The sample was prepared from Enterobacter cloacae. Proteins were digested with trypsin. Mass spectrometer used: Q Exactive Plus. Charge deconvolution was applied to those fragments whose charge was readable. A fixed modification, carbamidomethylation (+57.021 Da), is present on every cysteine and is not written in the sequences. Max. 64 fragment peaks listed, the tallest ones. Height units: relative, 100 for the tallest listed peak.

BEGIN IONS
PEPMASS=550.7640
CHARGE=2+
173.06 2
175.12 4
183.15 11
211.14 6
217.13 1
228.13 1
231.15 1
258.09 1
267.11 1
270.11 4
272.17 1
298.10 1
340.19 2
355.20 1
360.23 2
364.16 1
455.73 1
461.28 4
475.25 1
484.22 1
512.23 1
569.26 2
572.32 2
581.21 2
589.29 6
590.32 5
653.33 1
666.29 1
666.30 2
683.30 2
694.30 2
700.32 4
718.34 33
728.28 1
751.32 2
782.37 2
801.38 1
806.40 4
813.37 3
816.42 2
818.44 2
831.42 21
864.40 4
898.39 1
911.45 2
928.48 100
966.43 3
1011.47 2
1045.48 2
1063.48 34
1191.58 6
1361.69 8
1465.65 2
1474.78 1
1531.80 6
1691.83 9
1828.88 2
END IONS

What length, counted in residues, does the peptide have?
10 residues.

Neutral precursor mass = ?
That works out to 1099.513 Da: (m/z − 1.00728) × 2.

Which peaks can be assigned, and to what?
360.23: y3 | 475.25: y4 | 589.29: y5 | 718.34: y6 | 831.42: y7 | 928.48: y8 | 173.06: b2 | 270.11: b3 | 512.23: b5 | 700.32: y6-H2O | 911.45: y8-NH3 | 455.73: y8-H2O^2 | 183.15: internal PL-CO | 211.14: internal PL | 340.19: internal PLE | 569.26: internal PLEND | 683.30: internal PLENDN

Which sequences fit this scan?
{"GDPLENDNVK": 0.99}

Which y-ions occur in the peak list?
y3, y4, y5, y6, y7 and y8.

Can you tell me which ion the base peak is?
The signal at m/z 928.48 corresponds to y8, namely the last 8 residues (PLENDNVK), charge 1+.